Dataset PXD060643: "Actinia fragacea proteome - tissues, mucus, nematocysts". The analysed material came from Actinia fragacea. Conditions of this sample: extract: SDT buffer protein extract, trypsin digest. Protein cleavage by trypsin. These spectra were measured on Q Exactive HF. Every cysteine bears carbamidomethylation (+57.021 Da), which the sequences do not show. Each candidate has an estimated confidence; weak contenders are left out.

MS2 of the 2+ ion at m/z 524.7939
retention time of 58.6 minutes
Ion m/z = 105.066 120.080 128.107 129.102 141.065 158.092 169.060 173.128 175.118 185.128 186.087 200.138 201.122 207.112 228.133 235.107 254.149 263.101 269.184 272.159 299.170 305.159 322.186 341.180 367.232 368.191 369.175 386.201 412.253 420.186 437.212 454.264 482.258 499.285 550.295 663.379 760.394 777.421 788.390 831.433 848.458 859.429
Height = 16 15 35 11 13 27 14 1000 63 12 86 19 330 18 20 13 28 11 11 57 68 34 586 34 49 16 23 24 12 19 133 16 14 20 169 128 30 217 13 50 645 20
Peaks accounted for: y1 (175.12); y2 (322.19); y3 (437.21); y4 (550.30); y5 (663.38); y6 (777.42); y7 (848.46); b2 (201.12); b3 (272.16); b4 (386.20); b5 (499.29); y1-NH3 (158.09); y2-NH3 (305.16); y3-NH3 (420.19); y6-NH3 (760.39); y7-NH3 (831.43); b3-H2O (254.15); b4-H2O (368.19); b4-NH3 (369.18); b5-NH3 (482.26); a2 (173.13); internal-IA (185.13); internal-AN (186.09); internal-NL-CO (200.14); internal-NL (228.13); internal-DF-CO (235.11); internal-DF (263.10); internal-IAN (299.17); internal-IANL (412.25); Imm-F (120.08)
Candidates, best first: {"SIANLIDFR": 0.99}
Theoretical neutral mass: 1047.5713 Da | Intensity explained: 94% | Cleavages seen: 7 of 8 | Source protein: Guanylate cyclase (LOC116296150, A0A6P8HXB2) | Position in protein: 99-107 | Specificity: one end was not made by the enzyme | Stretches of unproven order: S1-I2